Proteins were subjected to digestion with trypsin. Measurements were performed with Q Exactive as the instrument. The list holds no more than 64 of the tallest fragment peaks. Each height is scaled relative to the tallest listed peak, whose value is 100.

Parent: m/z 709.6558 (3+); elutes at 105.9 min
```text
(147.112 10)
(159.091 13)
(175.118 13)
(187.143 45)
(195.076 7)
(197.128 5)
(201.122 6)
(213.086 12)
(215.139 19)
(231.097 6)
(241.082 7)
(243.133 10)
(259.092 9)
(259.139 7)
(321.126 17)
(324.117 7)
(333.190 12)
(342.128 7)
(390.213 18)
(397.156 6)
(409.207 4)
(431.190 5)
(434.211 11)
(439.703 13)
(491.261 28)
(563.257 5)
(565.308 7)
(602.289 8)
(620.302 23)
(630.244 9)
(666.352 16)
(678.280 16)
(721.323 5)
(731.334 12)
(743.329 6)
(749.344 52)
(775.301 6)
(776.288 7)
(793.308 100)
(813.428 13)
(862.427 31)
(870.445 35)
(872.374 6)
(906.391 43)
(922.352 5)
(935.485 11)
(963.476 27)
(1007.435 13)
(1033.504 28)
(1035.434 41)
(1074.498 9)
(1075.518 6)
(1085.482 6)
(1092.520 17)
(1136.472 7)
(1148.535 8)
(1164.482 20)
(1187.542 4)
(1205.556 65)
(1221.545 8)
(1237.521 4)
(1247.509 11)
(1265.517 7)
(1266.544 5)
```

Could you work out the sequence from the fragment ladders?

A precursor at m/z 709.6558 with charge 3+ means a neutral mass of 2125.946 Da.

Here is the y series, read from the C-terminus and starting from water plus a proton (19.018):
y1 147.112: +128.094 = K
y2 333.190: +186.078 = W
y3 390.213: +57.023 = G
y4 491.261: +101.048 = T
y5 620.302: +129.041 = E
y6 749.344: +129.042 = E
y7 862.427: +113.083 = L/I
y8 963.476: +101.049 = T
y9 1092.520: +129.044 = E
y10 1221.545: +129.025 = E
Delta (MH+ - last y): 905.41 = a gap, left open

b ions in order from the N-terminus, measured from a proton (1.007):
b ion 434.211: +433.204 = a gap, left open
b ion 563.257: +129.046 = E
b ion 678.280: +115.023 = D
b ion 793.308: +115.028 = D
b ion 906.391: +113.083 = L/I
b ion 1035.434: +129.043 = E
b ion 1164.482: +129.048 = E
b ion 1265.517: +101.035 = T

These singly charged ions give only part of the sequence: <433.204>EDDLEETLEETGWK. Read L as L or I.

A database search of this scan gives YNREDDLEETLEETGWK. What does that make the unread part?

The gap of 433.204 is YNR, calculated 433.207.
The whole peptide comes to 2125.944 Da, against 2125.946 measured.

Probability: 0.99
Interpreted peaks:
ion	m/z
b6	793.308
y6	749.344
internal TL-CO	187.143
b7	906.391
b8	1035.434
y7	862.427
y4	491.261
y8	963.476
y5	620.302
b9	1164.482
internal TL	215.139
y3	390.213
y9	1092.520
b5	678.280
immonium W	159.091
a8	1007.435
y2	333.190
internal ET-H2O	213.086
y6-H2O	731.334
b3	434.211
b10-H2O	1247.509
y1	147.112
internal LE	243.133
y9-H2O	1074.498
internal EE	259.092
y10	1221.545
y5-H2O	602.289
b6-NH3	776.288
internal EE-H2O	241.082
b10	1265.517
b6-H2O	775.301
b6(2+)	397.156
internal ET	231.097
internal TL-H2O	197.128
b4	563.257
a10	1237.521